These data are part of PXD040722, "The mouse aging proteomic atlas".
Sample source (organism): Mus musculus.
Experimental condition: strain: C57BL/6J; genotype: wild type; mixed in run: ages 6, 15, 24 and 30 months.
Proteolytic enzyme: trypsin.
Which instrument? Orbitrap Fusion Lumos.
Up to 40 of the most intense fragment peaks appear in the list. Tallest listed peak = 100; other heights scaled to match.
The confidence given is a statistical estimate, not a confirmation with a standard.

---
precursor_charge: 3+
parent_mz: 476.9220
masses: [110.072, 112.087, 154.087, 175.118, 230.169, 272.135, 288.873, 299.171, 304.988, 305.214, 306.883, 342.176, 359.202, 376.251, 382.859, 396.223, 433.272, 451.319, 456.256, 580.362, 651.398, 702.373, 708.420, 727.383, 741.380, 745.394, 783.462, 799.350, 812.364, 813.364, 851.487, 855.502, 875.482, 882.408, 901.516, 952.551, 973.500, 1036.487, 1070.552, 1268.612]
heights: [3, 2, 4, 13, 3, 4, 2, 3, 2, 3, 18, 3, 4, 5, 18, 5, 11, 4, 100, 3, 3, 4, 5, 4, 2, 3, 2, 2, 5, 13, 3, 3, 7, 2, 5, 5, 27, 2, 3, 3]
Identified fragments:
y1 +R	175.12
y3 +PS	359.20
y4 +P	456.26
y6 +RD	727.38
b1 +(tmtpro)-A	376.25
b2 +G	433.27
b5 +PGD	702.37
b7 +RD	973.50
b8 +P	1070.55
y3-NH3	342.18
y8-NH3	882.41
y10-NH3	1036.49
int. DR	272.14
R-NH3 immonium	112.09
whole tag	305.21
Matches:
1. (tmtpro)-AGPGDRDPPSR | 99%
Modified residues: a TMTpro tag on the N-terminus
Error: -0.0 ppm
Matched intensity: 60%
From protein: RNA-binding protein FXR2 (Fxr2, Q9WVR4)
Organism: Mus musculus
Order not fixed by the main ion series: P3-D5, R6-D7, P9-S10